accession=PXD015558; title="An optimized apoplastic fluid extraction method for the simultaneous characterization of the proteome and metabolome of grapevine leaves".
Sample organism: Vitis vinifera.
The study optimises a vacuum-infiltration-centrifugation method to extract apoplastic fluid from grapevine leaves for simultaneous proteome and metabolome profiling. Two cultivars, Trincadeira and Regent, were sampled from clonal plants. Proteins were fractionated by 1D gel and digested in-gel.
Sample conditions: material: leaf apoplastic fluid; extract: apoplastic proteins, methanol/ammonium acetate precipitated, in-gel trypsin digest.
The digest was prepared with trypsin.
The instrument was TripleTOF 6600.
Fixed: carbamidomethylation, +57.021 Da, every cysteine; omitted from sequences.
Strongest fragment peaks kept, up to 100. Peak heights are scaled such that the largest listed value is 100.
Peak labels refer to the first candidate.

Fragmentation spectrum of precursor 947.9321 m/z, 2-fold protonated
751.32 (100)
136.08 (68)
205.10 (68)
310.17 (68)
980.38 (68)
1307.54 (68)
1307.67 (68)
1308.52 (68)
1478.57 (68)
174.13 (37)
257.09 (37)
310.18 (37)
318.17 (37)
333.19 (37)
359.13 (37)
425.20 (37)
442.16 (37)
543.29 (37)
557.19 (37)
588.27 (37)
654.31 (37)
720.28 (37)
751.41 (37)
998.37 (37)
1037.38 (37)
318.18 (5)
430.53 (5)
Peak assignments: 310.17 y2 | 425.20 y3 | 588.27 y4 | 751.32 y5 | 980.38 y7 | 1478.57 y12 | 205.10 b2 | 318.18 b3 | 1307.54 b12 | 442.16 internal DYY | 557.19 internal DYYD | 720.28 internal PETNDY | 136.08 imm. Y | 1308.52 b12 isotope
Best match: GFIVGNPETNDYYDYK (prob. 0.99)
PTMs: none
Elemental formula: C87H119N19O29
Mass error: +4.0 ppm
Share of listed intensity explained: 62%
Cleavages seen: 8 of 15
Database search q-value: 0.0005
Observed mass: 1893.850 Da
Order taken from the database: G1-F2, G5-T9, N10-D11, Y15-K16